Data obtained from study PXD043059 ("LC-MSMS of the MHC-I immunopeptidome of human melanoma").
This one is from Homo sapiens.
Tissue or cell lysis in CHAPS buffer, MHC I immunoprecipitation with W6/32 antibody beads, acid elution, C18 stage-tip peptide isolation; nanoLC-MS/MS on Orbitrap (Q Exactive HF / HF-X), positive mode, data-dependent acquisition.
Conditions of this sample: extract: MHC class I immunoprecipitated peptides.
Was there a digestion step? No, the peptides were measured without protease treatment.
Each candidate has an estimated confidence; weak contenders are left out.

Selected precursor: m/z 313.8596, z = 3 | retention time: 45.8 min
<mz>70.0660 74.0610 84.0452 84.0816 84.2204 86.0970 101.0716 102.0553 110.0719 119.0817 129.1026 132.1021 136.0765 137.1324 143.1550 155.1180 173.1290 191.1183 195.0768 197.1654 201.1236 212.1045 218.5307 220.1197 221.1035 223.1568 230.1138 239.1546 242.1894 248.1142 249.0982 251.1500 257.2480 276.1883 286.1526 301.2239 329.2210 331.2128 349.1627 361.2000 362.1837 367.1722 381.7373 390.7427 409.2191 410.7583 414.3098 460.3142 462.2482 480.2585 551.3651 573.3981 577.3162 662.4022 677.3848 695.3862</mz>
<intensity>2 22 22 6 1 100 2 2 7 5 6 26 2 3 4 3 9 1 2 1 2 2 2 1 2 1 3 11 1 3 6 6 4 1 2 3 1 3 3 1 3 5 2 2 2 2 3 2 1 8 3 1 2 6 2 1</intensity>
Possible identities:
1) TQHLKSIL (prob. 99%)
Modifications: none
Elemental formula: C42H74N12O12
Theoretical neutral mass: 938.5549 Da
Precursor error: +2.2 ppm
Share of listed intensity explained: 71%
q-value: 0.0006
From protein: Anaphase-promoting complex subunit 1 (ANAPC1, Q9H1A4)
Location: 1684-1691
Protein's organism: Homo sapiens
Observed mass: 938.557 Da
Peak assignments: a1 (74.0610), Imm-Q-NH3 (84.0452), Imm-K-NH3 (84.0816), Imm-L/I (86.0970), Imm-Q (101.0716), Imm-H (110.0719), y1 (132.1021), internal SI-CO (173.1290), internal SI (201.1236), b2-H2O (212.1045), internal HL-CO (223.1568), b2 (230.1138), internal HL (251.1500), internal LKS (329.2210), b3-H2O (349.1627), b3 (367.1722), y7-H2O^2 (410.7583), y4 (460.3142), b4-H2O (462.2482), b4 (480.2585), y5 (573.3981), b6 (695.3862)